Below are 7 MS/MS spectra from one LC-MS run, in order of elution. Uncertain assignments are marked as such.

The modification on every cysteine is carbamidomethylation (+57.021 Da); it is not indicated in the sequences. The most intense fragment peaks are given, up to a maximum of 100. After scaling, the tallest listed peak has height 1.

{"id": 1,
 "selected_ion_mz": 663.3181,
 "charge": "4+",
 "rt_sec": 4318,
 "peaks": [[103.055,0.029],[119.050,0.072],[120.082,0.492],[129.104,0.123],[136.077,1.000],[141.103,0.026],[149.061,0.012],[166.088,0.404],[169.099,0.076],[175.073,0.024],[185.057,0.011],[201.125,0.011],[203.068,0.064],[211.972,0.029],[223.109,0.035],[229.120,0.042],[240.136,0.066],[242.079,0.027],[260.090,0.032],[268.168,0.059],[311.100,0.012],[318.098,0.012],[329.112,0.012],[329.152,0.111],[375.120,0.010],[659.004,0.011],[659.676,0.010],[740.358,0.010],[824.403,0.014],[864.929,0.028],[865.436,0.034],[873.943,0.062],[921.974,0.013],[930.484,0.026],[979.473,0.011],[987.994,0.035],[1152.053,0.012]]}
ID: EKNGKAEDNYKTTPAVLDSDGSYF isolated at M+1
Confidence: fairly high
Order not fixed by the main ion series: E1-T13, P14-A15, S19-S22
Peak identities:
immonium F 120.082
immonium Y 136.077
int PA-CO 141.103
y(1) 166.088
int PA 169.099
int DS-CO 175.073
int DS-H2O 185.057
int LD-CO 201.125
int DS 203.068
int LD 229.120
b(2)-H2O 240.136
int SDG-H2O 242.079
int SDG 260.090
int PAV 268.168
int DSD 318.098
y(2) 329.152
int DSDG 375.120
b(18)+++ 659.004
b(13)++ 740.358
b(15)++ 824.403
b(16)-H2O++ 864.929
b(16)-NH3++ 865.436
b(16)++ 873.943
b(17)-NH3++ 921.974
b(17)++ 930.484
b(18)-NH3++ 979.473
b(18)++ 987.994
b(22)-H2O++ 1152.053

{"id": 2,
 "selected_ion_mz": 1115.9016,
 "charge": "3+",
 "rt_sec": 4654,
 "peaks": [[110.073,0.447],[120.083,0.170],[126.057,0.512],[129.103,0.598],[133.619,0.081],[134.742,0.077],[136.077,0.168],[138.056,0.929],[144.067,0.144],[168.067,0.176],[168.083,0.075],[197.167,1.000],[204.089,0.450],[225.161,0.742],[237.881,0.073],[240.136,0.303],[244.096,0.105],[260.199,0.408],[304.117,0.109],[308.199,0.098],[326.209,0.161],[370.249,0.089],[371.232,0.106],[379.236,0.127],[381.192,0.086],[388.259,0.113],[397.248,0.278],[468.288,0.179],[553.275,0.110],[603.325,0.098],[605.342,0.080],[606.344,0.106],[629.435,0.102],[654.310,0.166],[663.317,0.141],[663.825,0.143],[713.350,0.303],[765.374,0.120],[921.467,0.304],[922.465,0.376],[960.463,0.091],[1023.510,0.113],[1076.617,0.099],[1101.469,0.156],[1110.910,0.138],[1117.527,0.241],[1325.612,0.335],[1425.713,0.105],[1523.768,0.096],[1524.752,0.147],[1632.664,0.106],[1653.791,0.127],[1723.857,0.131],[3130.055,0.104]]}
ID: [+26.0157]-VVTAAHCGVTTSDVVVAGEFDQGSSSEKIQKL
Confidence: low
Peak identities:
immonium H 110.073
immonium F 120.083
a(2) 197.167
b(2) 225.161
int DQ 244.096
y(2) 260.199
int TSD 304.117
b(3)-H2O 308.199
b(3) 326.209
y(3)-H2O 370.249
y(3)-NH3 371.232
b(4)-H2O 379.236
int TAAH 381.192
y(3) 388.259
b(4) 397.248
b(5) 468.288
b(11)-H2O++ 553.275
b(6) 605.342
y(5) 629.435
b(13)-H2O++ 654.310
b(13)++ 663.317
b(13)++ iso1 663.825
b(7) 765.374
b(9) 921.467
y(10) 1076.617
b(13) 1325.612
b(15) 1523.768
y(16) 1723.857

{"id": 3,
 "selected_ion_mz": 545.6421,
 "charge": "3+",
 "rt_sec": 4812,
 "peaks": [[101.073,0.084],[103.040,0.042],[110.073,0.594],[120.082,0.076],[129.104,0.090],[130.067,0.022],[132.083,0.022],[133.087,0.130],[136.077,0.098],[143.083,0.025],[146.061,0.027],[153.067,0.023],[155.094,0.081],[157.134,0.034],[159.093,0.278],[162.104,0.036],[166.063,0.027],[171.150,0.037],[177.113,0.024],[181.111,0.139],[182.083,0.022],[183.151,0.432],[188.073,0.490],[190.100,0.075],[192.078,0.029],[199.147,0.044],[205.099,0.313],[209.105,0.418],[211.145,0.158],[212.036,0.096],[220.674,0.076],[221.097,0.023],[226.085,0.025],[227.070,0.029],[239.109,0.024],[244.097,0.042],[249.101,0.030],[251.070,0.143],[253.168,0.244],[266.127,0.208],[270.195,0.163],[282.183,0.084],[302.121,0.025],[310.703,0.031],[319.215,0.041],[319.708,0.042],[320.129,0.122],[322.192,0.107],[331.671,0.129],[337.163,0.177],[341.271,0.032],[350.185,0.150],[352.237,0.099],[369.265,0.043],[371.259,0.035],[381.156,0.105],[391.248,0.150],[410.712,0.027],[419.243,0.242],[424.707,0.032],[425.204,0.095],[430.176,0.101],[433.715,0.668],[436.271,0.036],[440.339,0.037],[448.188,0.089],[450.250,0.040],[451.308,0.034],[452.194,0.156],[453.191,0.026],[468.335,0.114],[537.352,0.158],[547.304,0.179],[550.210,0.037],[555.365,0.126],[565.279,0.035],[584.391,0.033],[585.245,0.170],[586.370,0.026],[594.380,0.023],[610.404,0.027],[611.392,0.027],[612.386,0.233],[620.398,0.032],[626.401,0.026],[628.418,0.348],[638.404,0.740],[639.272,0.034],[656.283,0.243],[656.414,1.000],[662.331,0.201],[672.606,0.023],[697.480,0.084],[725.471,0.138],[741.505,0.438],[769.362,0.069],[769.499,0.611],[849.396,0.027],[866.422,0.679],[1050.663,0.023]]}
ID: IRVVSTLPIAHQDW
Confidence: high
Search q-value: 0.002 | Peptide ends: one end was not made by the enzyme | Order not fixed by the main ion series: I1-R2
Peak identities:
immonium Q 101.073
immonium H 110.073
immonium W 159.093
int VV-CO 171.150
int AH-CO 181.111
int LP-CO 183.151
int VV 199.147
y(1) 205.099
int AH 209.105
int LP 211.145
int QD 244.097
b(2)-NH3 253.168
int HQ 266.127
b(2) 270.195
int PIA 282.183
b(6)-H2O++ 319.708
y(2) 320.129
int IAH 322.192
int AHQ 337.163
a(3) 341.271
b(3)-NH3 352.237
b(3) 369.265
int HQD 381.156
int PIAH 419.243
y(7)-H2O++ 424.707
y(7)-NH3++ 425.204
y(3)-H2O 430.176
y(7)++ 433.715
a(4) 440.339
y(3) 448.188
int IAHQ 450.250
b(4)-NH3 451.308
int AHQD 452.194
b(4) 468.335
b(5)-H2O 537.352
int PIAHQ 547.304
b(5) 555.365
y(4) 585.245
a(6) 628.418
b(6)-H2O 638.404
y(5) 656.283
b(6) 656.414
int PIAHQD 662.331
a(7) 741.505
y(6) 769.362
b(7) 769.499
y(7)-NH3 849.396
y(7) 866.422

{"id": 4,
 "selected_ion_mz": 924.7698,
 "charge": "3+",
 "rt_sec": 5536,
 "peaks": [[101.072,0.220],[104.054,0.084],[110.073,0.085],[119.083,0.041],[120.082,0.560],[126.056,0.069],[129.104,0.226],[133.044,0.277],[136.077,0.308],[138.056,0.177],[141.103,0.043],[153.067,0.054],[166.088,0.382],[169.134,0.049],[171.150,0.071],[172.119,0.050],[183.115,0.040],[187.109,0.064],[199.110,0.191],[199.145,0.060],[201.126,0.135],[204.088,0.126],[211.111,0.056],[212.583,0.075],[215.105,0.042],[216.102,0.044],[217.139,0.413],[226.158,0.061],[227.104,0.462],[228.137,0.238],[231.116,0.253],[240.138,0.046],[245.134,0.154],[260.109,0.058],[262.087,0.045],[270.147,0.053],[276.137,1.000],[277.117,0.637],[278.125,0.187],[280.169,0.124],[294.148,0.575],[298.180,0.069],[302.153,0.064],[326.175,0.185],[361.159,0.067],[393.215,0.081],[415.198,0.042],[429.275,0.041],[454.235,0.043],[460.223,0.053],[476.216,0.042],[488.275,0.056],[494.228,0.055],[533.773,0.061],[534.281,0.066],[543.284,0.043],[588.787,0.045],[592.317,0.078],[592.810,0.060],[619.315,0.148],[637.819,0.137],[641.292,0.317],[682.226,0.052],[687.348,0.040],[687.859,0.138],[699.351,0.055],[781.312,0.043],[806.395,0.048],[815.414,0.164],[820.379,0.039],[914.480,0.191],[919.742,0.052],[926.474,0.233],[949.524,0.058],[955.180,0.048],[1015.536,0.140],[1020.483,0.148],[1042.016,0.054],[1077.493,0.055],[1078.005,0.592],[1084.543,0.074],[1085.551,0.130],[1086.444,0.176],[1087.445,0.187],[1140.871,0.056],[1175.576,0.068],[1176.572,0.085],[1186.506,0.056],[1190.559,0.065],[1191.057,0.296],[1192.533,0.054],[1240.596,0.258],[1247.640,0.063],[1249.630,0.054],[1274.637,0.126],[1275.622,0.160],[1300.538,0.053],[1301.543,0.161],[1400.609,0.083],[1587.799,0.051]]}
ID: MISRTPEVTCVVVDVSQDDPEVQF, carrying a sodium ion in place of a proton (+21.982 Da) at an undetermined site
Confidence: fairly high
Peak identities:
immonium Q 101.072
immonium M 104.054
immonium F 120.082
immonium C(cam) 133.044
y(1) 166.088
a(2) 217.139
b(2) 245.134
y(2)-H2O 276.137
y(2)-NH3 277.117
y(2) 294.148
int PEV 326.175
int VTC 361.159
y(3) 393.215
int PEVQ 454.235
int VTCV 460.223
b(4) 488.275
y(5) 619.315
b(11)++ 637.819
b(12)++ 687.348
b(7) 815.414
b(8) 914.480
b(9) 1015.536
b(19)++ 1077.493
y(9) 1086.444
y(9) iso1 1087.445
b(10) 1175.576
b(10) iso1 1176.572
b(21)++ 1190.559
b(11) 1274.637
y(11) 1300.538
b(14) 1587.799

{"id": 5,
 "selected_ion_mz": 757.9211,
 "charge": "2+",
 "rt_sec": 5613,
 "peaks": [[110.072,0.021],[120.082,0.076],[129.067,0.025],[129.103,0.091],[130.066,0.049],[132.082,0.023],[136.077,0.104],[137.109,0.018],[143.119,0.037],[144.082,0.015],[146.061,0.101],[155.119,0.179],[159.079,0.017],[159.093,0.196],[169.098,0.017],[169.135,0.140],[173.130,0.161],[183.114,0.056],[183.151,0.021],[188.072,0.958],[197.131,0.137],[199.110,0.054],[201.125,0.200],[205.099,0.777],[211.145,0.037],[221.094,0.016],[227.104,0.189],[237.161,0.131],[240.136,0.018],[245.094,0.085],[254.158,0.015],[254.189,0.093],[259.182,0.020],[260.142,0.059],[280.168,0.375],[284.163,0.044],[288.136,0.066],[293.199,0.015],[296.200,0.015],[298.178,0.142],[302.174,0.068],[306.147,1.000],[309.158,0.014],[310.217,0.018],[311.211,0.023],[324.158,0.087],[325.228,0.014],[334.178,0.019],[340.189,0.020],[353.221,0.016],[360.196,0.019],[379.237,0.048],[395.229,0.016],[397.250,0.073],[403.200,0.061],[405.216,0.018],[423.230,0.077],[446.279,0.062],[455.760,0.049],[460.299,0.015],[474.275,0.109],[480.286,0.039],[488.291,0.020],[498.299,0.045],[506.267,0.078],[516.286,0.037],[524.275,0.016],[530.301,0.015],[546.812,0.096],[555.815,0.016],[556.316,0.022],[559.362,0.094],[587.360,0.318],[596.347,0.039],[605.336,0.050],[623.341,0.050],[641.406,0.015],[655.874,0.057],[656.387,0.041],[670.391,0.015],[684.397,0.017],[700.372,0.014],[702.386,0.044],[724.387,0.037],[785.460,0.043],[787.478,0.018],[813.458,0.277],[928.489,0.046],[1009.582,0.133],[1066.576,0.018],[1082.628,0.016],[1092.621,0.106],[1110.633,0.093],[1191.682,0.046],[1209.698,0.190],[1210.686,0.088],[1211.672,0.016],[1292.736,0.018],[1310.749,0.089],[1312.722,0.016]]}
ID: [+26.0157]-VKGYLPEPVTVTW
Confidence: medium
Peak identities:
immonium Y 136.077
immonium W 159.093
int PV-CO 169.135
int VT-CO 173.130
int VT-H2O 183.114
int LP-CO 183.151
int PV 197.131
int PE-CO 199.110
int VT 201.125
y(1) 205.099
int LP 211.145
int GY 221.094
int PE 227.104
b(2)-NH3 237.161
b(2) 254.189
int PVT-H2O 280.168
int TVT-H2O 284.163
y(2)-H2O 288.136
b(3)-H2O 293.199
int PVT 298.178
int TVT 302.174
y(2) 306.147
b(3) 311.211
int PEP 324.158
int GYL 334.178
int LPE 340.189
int PVTV 397.250
y(3) 405.216
int PEPV 423.230
a(4) 446.279
b(8)++ 455.760
b(4) 474.275
int PVTVT 498.299
y(4) 506.267
int PEPVT 524.275
b(10)-H2O++ 546.812
b(10)++ 555.815
b(10)++ iso1 556.316
a(5) 559.362
b(5) 587.360
b(11)-H2O++ 596.347
y(5) 605.336
b(12)++ 655.874
y(6) 702.386
a(7) 785.460
b(7) 813.458
y(8) 928.489
b(9) 1009.582
a(10) 1082.628
b(10)-H2O 1092.621
b(10) 1110.633
b(11)-H2O 1191.682
b(11) 1209.698
b(12)-H2O 1292.736
b(12) 1310.749

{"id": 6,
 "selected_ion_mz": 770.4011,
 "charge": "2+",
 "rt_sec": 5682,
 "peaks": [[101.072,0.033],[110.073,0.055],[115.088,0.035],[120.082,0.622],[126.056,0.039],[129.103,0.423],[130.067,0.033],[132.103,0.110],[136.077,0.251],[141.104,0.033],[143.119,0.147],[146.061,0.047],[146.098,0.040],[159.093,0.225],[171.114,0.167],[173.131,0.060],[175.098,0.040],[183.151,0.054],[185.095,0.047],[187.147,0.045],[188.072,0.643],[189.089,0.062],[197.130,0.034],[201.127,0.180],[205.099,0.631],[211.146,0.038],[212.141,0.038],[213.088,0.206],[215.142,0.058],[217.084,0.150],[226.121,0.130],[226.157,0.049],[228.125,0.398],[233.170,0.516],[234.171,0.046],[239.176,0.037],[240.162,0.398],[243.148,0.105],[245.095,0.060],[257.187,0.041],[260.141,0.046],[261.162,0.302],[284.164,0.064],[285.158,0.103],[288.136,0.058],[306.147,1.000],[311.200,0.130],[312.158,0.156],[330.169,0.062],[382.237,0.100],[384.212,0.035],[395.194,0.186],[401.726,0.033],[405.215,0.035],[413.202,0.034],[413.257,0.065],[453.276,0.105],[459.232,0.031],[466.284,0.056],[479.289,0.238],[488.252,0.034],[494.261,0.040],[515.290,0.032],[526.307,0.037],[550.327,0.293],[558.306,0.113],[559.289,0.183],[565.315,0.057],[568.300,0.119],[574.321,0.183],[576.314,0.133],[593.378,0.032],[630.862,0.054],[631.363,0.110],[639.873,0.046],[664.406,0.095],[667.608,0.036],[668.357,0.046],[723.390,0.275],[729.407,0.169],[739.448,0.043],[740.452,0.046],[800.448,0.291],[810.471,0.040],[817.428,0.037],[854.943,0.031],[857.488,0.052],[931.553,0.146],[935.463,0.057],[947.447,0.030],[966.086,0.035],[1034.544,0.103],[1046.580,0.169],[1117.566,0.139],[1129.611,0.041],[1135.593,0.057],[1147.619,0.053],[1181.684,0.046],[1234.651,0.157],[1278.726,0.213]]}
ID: VANKYFPDVTVTW
Confidence: high
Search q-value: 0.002 | Peptide ends: one end was not made by the enzyme | Order not fixed by the main ion series: V1-A2, P7-D8
Peak identities:
immonium F 120.082
immonium Y 136.077
a(2) 143.119
immonium W 159.093
b(2) 171.114
y(1) 205.099
b(3) 285.158
y(2)-H2O 288.136
y(2) 306.147
int PDV 312.158
b(7)-H2O++ 401.726
y(3) 405.215
b(4) 413.257
b(8)-H2O++ 459.232
y(4)-H2O 488.252
b(5)-H2O 558.306
b(5)-NH3 559.289
b(10)++ 568.300
b(5) 576.314
b(12)++ 668.357
b(6) 723.390
y(7) 817.428
b(8) 935.463
b(9) 1034.544
b(10)-H2O 1117.566
b(10) 1135.593
b(11) 1234.651

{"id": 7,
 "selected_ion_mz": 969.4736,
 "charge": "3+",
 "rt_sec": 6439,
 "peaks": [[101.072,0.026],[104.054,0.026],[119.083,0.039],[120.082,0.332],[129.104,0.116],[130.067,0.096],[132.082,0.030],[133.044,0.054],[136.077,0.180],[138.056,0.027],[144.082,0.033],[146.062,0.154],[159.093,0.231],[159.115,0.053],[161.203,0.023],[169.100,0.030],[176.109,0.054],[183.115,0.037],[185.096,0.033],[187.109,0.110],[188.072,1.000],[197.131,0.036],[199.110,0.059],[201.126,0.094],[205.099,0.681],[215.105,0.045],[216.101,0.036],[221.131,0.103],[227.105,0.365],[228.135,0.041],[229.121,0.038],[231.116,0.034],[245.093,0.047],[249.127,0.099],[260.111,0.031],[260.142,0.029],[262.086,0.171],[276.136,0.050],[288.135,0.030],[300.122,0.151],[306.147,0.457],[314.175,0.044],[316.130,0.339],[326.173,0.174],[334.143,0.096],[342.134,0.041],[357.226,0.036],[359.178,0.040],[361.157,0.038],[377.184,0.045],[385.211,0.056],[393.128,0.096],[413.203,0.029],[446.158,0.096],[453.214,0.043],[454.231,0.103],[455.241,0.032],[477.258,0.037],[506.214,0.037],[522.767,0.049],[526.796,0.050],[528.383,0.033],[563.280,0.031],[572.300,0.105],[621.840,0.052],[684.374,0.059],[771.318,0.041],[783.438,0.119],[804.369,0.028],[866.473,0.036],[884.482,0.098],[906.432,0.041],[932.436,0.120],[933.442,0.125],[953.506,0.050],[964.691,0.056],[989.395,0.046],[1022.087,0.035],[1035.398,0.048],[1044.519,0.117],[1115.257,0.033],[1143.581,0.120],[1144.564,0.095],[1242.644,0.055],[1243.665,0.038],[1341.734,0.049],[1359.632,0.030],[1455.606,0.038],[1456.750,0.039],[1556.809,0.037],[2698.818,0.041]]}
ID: ISRTPEVTCVVVDVSQDDPEVQFTW
Confidence: high
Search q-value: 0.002 | Peptide ends: one end was not made by the enzyme | Order not fixed by the main ion series: I1-S2, T4-E6, V14-D18, P19-Q22
Peak identities:
immonium Q 101.072
immonium F 120.082
immonium C(cam) 133.044
immonium W 159.093
b(2)-H2O 183.115
b(2) 201.126
y(1) 205.099
y(2)-H2O 288.135
y(2) 306.147
int VVD 314.175
int PEV 326.173
int DPE 342.134
b(3) 357.226
int CVV 359.178
int VTC 361.157
int QFT 377.184
y(3) 453.214
int PEVQ 454.231
b(9)++ 522.767
b(10)-H2O++ 563.280
b(10)++ 572.300
b(11)++ 621.840
b(6) 684.374
b(7) 783.438
b(8)-H2O 866.473
b(8) 884.482
y(7) 906.432
b(9) 1044.519
b(10) 1143.581
b(11) 1242.644
b(12) 1341.734
b(13) 1456.750

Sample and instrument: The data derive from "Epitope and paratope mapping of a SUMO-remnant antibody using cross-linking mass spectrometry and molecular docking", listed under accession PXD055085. The sample was sourced from Oryctolagus sp. 'Rabbit_OD'. The study characterises a rabbit SUMO-remnant antibody that enriches peptides carrying the NQTGG remnant. It uses de novo sequencing of the antibody after digestion with different proteases, and cross-linking of the antibody with NQTGG-containing peptides, to map the paratope and key residues in the complementarity-determining regions. Conditions of this sample: material: purified SUMO-remnant antibody; treatment: cross-linked with NQTGG peptide (DSS). Digestion: chymotrypsin.